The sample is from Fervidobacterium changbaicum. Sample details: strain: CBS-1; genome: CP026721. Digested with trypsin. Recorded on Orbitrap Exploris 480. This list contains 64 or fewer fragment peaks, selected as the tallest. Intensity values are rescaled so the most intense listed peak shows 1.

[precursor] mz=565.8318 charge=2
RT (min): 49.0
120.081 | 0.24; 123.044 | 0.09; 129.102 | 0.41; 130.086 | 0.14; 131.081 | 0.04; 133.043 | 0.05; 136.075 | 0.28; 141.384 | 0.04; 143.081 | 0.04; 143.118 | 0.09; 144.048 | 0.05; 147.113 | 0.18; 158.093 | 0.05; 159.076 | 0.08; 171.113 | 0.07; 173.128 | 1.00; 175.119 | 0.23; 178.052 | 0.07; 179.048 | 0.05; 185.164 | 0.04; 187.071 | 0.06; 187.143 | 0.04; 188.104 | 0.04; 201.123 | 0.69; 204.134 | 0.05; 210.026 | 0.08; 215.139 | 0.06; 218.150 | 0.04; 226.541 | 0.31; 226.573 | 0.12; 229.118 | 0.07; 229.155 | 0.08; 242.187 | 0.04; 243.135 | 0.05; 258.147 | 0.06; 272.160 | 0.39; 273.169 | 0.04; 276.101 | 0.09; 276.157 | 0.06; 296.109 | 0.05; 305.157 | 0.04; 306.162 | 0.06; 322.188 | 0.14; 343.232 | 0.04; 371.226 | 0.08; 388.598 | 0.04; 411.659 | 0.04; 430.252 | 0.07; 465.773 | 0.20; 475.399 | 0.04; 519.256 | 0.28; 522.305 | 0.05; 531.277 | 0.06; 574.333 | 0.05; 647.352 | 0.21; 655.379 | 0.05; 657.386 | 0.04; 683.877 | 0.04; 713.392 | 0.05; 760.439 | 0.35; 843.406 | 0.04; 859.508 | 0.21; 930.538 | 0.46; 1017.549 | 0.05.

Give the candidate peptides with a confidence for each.
SLAVIKGWEK (prob. 0.99)

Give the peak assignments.
- 147.113: y1
- 276.157: y2
- 519.256: y4
- 647.352: y5
- 760.439: y6
- 859.508: y7
- 430.252: y7(2+)
- 930.538: y8
- 465.773: y8(2+)
- 201.123: b2
- 272.160: b3
- 371.226: b4
- 129.102: y1-18
- 130.086: y1-17
- 258.147: y2-18
- 173.128: a2
- 343.232: a4
- 143.118: internal AV-28
- 171.113: internal AV
- 242.187: internal IK